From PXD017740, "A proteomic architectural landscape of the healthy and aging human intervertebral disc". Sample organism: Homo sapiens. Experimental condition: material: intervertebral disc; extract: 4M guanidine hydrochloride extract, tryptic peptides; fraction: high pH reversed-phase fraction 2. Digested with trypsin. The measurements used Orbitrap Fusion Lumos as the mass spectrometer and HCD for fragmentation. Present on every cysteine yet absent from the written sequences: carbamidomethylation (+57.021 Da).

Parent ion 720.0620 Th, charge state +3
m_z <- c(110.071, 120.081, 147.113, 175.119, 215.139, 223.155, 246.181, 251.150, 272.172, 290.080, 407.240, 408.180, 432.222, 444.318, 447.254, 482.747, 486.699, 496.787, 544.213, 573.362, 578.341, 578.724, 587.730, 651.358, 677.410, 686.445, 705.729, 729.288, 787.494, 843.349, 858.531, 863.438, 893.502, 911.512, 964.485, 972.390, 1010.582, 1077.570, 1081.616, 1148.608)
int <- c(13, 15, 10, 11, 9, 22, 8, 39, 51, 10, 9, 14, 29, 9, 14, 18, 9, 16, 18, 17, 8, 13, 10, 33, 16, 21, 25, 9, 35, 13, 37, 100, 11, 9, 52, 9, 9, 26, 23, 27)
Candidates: {"HLGVK(+43.01)VFSVAITPDHLEPR": "strong"}
Modified residues: carbamylation on K5
Calculated monoisotopic mass: 2157.1695 Da
Bond coverage: 12 of 18
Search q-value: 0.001
Protein match: Collagen alpha-1(VI) chain (COL6A1, P12109)
Position in protein: 181-199
Species: Homo sapiens
Observed mass: 2157.164 Da
Residues whose order the peaks leave open: H1-L2, G3-V4, F7-S8, P13-D14, H15-E17
Annotation: 863.44 -> y7 | 964.49 -> y8 | 272.17 -> y2 | 251.15 -> b2 | 651.36 -> y5 | 432.22 -> y7^2 | 1148.61 -> y10 | 1077.57 -> y9 | 1081.62 -> b10 | 223.16 -> a2 | 482.75 -> y8^2 | 677.41 -> b6 | 496.79 -> b9-H2O^2 | 120.08 -> F immonium | 447.25 -> b8-H2O^2 | 110.07 -> H immonium | 893.50 -> b8-H2O | 175.12 -> y1 | 911.51 -> b8 | 407.24 -> b4 | 215.14 -> internal IT | 1010.58 -> b9 | 578.34 -> b5